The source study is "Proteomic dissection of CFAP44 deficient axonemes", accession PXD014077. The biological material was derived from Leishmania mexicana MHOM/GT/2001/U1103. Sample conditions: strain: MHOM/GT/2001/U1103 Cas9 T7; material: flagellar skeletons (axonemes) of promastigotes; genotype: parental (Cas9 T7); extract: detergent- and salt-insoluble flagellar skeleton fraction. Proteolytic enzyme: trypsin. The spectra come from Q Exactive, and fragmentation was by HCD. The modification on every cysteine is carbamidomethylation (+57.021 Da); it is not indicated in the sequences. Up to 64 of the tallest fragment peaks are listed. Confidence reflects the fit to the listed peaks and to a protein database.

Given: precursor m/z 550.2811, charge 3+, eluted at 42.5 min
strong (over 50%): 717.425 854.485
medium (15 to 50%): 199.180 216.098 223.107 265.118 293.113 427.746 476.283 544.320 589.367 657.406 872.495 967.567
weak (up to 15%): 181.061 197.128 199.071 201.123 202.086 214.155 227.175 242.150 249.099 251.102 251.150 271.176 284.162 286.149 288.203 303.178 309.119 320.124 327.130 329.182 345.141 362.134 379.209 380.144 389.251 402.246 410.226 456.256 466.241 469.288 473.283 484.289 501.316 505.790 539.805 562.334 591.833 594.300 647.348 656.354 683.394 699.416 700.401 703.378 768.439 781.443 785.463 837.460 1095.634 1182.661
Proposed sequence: SSYESQIHQLSTLR
Confidence: 0.99
Chemical formula: C70H113N21O25 | Intensity explained: 68% | Cleavages seen: 10 of 13 | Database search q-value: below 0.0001 | Protein's organism: Leishmania mexicana | Residues the ladder does not order: S1-Y3, L13-R14
Explained peaks: 288.203 y2 | 389.251 y3 | 476.283 y4 | 589.367 y5 | 717.425 y6 | 854.485 y7 | 427.746 y7++ | 967.567 y8 | 484.289 y8++ | 1095.634 y9 | 1182.661 y10 | 591.833 y10++ | 656.354 y11++ | 271.176 y2-NH3 | 699.416 y6-H2O | 700.401 y6-NH3 | 837.460 y7-NH3 | 539.805 y9-NH3++ | 647.348 y11-H2O++ | 320.124 b3-H2O | 201.123 int. LS | 214.155 int. QI-CO | 216.098 int. SQ | 223.107 int. SY-CO | 242.150 int. QI | 251.102 int. SY | 251.150 int. IH | 265.118 int. YE-CO | 293.113 int. YE | 327.130 int. ESQ-H2O | 329.182 int. SQI | 345.141 int. ESQ | 362.134 int. SYE-H2O | 379.209 int. QIH | 380.144 int. SYE | 466.241 int. SQIH